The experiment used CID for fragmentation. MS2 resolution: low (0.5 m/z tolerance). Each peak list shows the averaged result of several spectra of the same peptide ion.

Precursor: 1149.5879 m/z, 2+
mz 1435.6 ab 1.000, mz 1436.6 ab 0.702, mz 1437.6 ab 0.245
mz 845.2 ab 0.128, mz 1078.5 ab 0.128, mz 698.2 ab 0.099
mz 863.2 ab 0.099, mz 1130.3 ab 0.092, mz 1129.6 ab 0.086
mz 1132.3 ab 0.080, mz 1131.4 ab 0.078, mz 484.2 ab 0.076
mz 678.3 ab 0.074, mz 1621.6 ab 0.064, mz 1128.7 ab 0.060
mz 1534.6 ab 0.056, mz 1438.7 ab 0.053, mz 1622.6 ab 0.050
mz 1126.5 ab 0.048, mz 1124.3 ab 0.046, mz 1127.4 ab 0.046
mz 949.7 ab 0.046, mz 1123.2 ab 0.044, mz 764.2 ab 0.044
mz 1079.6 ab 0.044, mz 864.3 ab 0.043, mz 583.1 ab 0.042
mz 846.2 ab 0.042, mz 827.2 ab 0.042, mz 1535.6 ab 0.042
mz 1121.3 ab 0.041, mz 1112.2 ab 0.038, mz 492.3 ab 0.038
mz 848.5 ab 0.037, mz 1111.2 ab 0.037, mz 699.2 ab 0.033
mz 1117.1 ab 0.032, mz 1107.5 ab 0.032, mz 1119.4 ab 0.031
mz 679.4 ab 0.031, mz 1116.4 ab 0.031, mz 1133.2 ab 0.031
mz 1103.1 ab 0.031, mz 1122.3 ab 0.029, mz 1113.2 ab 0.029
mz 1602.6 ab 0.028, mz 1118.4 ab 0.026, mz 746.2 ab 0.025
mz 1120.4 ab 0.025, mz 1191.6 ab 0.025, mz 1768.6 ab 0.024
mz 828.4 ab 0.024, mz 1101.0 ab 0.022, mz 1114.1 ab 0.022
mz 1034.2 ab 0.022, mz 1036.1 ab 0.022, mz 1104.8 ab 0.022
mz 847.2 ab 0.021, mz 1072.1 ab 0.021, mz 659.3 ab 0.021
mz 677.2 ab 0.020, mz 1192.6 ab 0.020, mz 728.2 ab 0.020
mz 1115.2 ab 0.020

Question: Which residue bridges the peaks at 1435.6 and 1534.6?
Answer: The interval measures 99.0 and matches valine (V), residue mass 99.1.

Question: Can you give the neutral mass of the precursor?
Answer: Neutral mass = 2 × (m/z − 1.00728) = 2297.161 Da.

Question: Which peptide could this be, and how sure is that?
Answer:
- SEVVDFSVPFIETGISVMVSR | 0.99

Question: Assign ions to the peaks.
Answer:
492.3 y4
659.3 b6-H2O
677.2 b6
678.3 y6
679.4 y6 isotope
746.2 b7-H2O
764.2 b7
845.2 b8-H2O
846.2 b8-H2O isotope
848.5 y8
863.2 b8
864.3 b8 isotope
1078.5 y10
1079.6 y10 isotope
1107.5 b10
1191.6 y11
1192.6 y11 isotope
1435.6 y13
1436.6 y13 isotope
1534.6 y14
1535.6 y14 isotope
1602.6 b15-H2O
1621.6 y15
1622.6 y15 isotope